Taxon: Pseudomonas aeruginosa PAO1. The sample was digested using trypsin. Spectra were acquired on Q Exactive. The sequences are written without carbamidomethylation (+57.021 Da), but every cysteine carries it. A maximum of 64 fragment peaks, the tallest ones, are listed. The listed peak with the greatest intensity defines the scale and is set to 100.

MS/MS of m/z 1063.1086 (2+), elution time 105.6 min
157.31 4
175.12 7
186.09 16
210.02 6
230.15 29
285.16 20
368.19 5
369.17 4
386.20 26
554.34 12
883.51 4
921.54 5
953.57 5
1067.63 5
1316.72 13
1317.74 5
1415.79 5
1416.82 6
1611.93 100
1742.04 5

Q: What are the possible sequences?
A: ANVTKPVVSYIAGVTAPPGKR, probability 99%

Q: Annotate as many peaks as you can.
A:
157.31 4 n/a
175.12 7 y(1)
186.09 16 b(2)
210.02 6 n/a
230.15 29 internal-TK
285.16 20 b(3)
368.19 5 b(4)-H2O
369.17 4 b(4)-NH3
386.20 26 b(4)
554.34 12 y(5)
883.51 4 n/a
921.54 5 n/a
953.57 5 y(10)
1067.63 5 n/a
1316.72 13 y(13)
1317.74 5 n/a
1415.79 5 y(14)
1416.82 6 n/a
1611.93 100 y(16)
1742.04 5 n/a